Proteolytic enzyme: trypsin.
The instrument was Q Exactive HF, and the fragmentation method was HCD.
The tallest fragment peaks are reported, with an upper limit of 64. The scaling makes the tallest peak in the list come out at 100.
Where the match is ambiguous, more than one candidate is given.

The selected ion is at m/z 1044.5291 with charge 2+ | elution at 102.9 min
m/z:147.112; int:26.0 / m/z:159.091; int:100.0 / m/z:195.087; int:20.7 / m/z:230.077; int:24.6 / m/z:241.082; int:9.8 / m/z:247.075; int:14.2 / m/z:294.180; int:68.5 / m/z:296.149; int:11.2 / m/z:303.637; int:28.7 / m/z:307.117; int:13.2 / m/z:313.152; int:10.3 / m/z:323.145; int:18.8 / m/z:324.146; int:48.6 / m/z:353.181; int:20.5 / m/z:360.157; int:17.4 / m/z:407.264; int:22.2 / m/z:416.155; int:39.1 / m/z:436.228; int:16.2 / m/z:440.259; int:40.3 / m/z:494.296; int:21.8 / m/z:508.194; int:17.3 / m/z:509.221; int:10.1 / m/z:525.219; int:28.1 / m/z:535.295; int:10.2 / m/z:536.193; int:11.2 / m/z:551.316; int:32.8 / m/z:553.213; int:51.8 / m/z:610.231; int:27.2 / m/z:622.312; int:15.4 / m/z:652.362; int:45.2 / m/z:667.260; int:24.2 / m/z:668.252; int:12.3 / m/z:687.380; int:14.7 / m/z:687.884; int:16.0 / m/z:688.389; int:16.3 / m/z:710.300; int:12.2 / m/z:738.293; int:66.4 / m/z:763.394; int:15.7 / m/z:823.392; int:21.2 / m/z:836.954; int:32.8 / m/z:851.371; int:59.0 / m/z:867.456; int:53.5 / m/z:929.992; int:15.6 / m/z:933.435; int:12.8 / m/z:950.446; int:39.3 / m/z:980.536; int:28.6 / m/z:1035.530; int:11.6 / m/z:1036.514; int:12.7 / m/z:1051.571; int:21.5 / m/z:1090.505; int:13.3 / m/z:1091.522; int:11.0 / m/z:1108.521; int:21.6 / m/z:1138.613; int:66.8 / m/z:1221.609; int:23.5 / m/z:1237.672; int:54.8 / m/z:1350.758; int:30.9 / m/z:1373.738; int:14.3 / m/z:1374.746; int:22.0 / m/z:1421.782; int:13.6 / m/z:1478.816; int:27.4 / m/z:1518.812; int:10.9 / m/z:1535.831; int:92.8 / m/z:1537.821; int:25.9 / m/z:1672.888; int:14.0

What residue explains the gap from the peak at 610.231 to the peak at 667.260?
That is a gap of 57.029, so it matches glycine (G) (residue mass 57.021).

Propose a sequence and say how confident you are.
NDWHGGAIVSALSQTGSLFK [0.99]

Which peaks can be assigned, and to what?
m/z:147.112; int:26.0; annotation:y1+ / m/z:159.091; int:100.0; annotation:imm. W / m/z:195.087; int:20.7; annotation:int. HG / m/z:230.077; int:24.6; annotation:b2+ / m/z:241.082; int:9.8; annotation:? / m/z:247.075; int:14.2; annotation:? / m/z:294.180; int:68.5; annotation:y2+ / m/z:296.149; int:11.2; annotation:int. WH-CO / m/z:303.637; int:28.7; annotation:? / m/z:307.117; int:13.2; annotation:? / m/z:313.152; int:10.3; annotation:? / m/z:323.145; int:18.8; annotation:int. HGGA / m/z:324.146; int:48.6; annotation:int. WH / m/z:353.181; int:20.5; annotation:? / m/z:360.157; int:17.4; annotation:? / m/z:407.264; int:22.2; annotation:y3+ / m/z:416.155; int:39.1; annotation:b3+ / m/z:436.228; int:16.2; annotation:? / m/z:440.259; int:40.3; annotation:? / m/z:494.296; int:21.8; annotation:y4+ / m/z:508.194; int:17.3; annotation:? / m/z:509.221; int:10.1; annotation:? / m/z:525.219; int:28.1; annotation:a4+ / m/z:535.295; int:10.2; annotation:? / m/z:536.193; int:11.2; annotation:b4-NH3+ / m/z:551.316; int:32.8; annotation:y5+ / m/z:553.213; int:51.8; annotation:b4+ / m/z:610.231; int:27.2; annotation:b5+ / m/z:622.312; int:15.4; annotation:? / m/z:652.362; int:45.2; annotation:y6+ / m/z:667.260; int:24.2; annotation:b6+ / m/z:668.252; int:12.3; annotation:? / m/z:687.380; int:14.7; annotation:? / m/z:687.884; int:16.0; annotation:? / m/z:688.389; int:16.3; annotation:? / m/z:710.300; int:12.2; annotation:a7+ / m/z:738.293; int:66.4; annotation:b7+ / m/z:763.394; int:15.7; annotation:y7-NH3+ / m/z:823.392; int:21.2; annotation:? / m/z:836.954; int:32.8; annotation:y17++ / m/z:851.371; int:59.0; annotation:b8+ / m/z:867.456; int:53.5; annotation:y8+ / m/z:929.992; int:15.6; annotation:y18++ / m/z:933.435; int:12.8; annotation:? / m/z:950.446; int:39.3; annotation:b9+ / m/z:980.536; int:28.6; annotation:y9+ / m/z:1035.530; int:11.6; annotation:p-H2O++ / m/z:1036.514; int:12.7; annotation:? / m/z:1051.571; int:21.5; annotation:y10+ / m/z:1090.505; int:13.3; annotation:b11-H2O+ / m/z:1091.522; int:11.0; annotation:? / m/z:1108.521; int:21.6; annotation:b11+ / m/z:1138.613; int:66.8; annotation:y11+ / m/z:1221.609; int:23.5; annotation:? / m/z:1237.672; int:54.8; annotation:y12+ / m/z:1350.758; int:30.9; annotation:y13+ / m/z:1373.738; int:14.3; annotation:? / m/z:1374.746; int:22.0; annotation:? / m/z:1421.782; int:13.6; annotation:y14+ / m/z:1478.816; int:27.4; annotation:y15+ / m/z:1518.812; int:10.9; annotation:y16-NH3+ / m/z:1535.831; int:92.8; annotation:y16+ / m/z:1537.821; int:25.9; annotation:? / m/z:1672.888; int:14.0; annotation:y17+

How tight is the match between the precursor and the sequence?
Against the calculated m/z of 1044.5291, the error is 0.0 ppm.